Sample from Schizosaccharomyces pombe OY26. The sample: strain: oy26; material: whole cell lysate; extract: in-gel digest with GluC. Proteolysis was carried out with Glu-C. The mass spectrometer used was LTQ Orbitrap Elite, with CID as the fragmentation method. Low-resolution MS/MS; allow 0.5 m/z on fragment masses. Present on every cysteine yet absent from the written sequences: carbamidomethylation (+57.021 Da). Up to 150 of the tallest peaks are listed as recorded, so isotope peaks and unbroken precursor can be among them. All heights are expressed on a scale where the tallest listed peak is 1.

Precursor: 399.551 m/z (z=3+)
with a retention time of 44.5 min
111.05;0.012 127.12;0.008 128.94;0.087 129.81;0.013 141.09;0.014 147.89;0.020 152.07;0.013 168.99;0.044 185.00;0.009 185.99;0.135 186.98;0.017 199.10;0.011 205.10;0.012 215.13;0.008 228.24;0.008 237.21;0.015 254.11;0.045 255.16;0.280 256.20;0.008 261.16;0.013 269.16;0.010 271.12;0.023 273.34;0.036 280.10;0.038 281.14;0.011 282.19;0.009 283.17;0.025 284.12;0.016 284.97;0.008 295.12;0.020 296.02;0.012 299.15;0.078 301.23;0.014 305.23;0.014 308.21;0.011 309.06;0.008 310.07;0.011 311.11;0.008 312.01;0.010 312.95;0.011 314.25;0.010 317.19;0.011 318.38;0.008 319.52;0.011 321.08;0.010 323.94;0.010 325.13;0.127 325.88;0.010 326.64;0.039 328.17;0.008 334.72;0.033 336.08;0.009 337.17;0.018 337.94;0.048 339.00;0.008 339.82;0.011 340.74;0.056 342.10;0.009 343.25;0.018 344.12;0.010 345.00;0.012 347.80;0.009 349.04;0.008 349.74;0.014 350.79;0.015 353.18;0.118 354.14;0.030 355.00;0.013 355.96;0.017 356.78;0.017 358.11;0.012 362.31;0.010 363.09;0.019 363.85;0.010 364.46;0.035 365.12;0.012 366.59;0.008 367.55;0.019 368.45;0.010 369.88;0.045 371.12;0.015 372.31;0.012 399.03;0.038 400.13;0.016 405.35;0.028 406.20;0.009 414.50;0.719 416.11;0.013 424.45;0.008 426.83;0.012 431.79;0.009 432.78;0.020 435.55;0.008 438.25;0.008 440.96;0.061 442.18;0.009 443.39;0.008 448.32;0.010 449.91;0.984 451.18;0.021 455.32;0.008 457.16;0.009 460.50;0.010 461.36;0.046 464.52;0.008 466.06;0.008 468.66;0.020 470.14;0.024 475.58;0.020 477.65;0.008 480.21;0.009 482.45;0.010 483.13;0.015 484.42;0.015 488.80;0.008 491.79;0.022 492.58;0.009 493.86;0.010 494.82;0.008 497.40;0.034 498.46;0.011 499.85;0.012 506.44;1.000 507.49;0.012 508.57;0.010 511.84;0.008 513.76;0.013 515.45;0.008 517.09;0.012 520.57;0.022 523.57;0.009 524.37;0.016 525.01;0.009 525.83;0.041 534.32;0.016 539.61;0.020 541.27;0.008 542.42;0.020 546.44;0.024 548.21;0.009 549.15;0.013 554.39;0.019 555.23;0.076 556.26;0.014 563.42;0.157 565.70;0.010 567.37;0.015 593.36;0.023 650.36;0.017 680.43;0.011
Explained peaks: 506.44 -> y9²⁺, 449.91 -> y8²⁺, 414.50 -> y7²⁺, 563.42 -> y10²⁺, 185.99 -> b2, 353.18 -> b4-NH3, 299.15 -> b3, 354.14 -> b4-NH3+i, 271.12 -> a3, 147.89 -> y1, 468.66 -> b9²⁺
Candidates, best first: {"ANIAATTRHLE": "99%"}
Modified residues: none
Elemental formula: C50H85N17O17
Monoisotopic mass: 1195.6309 Da
Bond coverage: 6 of 10
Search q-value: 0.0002
Source protein: Syntaxin-like protein psy1 (psy1, Q9USH7)
Measured neutral mass: 1195.631 Da
Order not fixed by the main ion series: A5-H9